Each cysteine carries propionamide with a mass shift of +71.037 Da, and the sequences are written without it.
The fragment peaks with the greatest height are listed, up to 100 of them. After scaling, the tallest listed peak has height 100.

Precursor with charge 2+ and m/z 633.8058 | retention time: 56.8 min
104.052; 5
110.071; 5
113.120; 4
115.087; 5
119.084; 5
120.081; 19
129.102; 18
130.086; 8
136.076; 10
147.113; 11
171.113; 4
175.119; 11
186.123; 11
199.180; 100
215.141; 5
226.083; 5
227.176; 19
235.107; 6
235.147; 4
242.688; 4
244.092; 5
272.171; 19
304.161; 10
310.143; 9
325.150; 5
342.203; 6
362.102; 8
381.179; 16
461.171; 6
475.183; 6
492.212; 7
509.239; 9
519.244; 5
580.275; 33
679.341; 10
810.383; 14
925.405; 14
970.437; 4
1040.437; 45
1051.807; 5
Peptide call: LIDDMVAQAM[Dioxidation]K - 0.90
Modifications: dioxidation on M10
Elemental formula: C52H91N13O19S2
Precursor mass error: -2.0 ppm
Matched intensity: 70%
Bonds covered: 9 of 10
From protein: Isocitrate dehydrogenase [NADP] cytoplasmic (IDH1, Q9XSG3)
Position in protein: 250-260
Neutral mass: 1265.597 Da
Annotated peaks: 147.11: y1; 310.14: y2; 381.18: y3; 509.24: y4; 580.28: y5; 679.34: y6; 810.38: y7; 925.41: y8; 1040.44: y9; 227.18: b2; 342.20: b3; 129.10: y1-H2O; 130.09: y1-NH3; 492.21: y4-NH3; 199.18: a2; 171.11: int. VA; 362.10: int. DDM; 461.17: int. DDMV; 475.18: int. IDDM; 104.05: Imm-M

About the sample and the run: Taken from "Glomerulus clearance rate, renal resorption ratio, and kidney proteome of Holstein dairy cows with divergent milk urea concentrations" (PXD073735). Sample: Bos taurus. Sample details: strain: German Holstein; material: kidney cortex and medulla; medium: total mixed ration, 15% crude protein. Enzymatic digestion was performed using trypsin. Instrument for these spectra: Q Exactive HF.